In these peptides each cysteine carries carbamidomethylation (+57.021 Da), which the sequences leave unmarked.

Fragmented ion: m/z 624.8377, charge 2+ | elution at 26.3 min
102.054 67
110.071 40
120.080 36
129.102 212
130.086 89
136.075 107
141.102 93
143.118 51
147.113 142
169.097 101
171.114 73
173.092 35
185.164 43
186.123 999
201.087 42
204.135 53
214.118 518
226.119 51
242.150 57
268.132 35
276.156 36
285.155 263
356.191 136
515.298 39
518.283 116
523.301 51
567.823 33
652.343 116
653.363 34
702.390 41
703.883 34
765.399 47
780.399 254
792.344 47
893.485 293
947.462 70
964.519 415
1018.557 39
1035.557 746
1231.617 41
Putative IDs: {"NVAALQERYGK": "99%"}
Mods: none
Monoisotopic mass: 1247.6622 Da
Protein: GRIP1-associated protein 1 (GRIPAP1, Q4V328)
Location: 150-160
Taxon: Homo sapiens
Residues whose order the peaks leave open: R8-Y9
What each peak is:
ion	m/z
immonium E	102.05
y1-H2O	129.10
y1-NH3	130.09
immonium Y	136.08
internal VA-CO	143.12
y1	147.11
internal VA	171.11
a2	186.12
y2	204.14
b2	214.12
internal LQ	242.15
b3-NH3	268.13
b3	285.16
b4	356.19
y9(2+)	518.28
y4	523.30
y10(2+)	567.82
y5	652.34
y6	780.40
y7	893.49
y8	964.52
y9	1035.56

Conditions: The biological material was derived from Homo sapiens. Proteins were subjected to digestion with trypsin. Fragmentation used: HCD.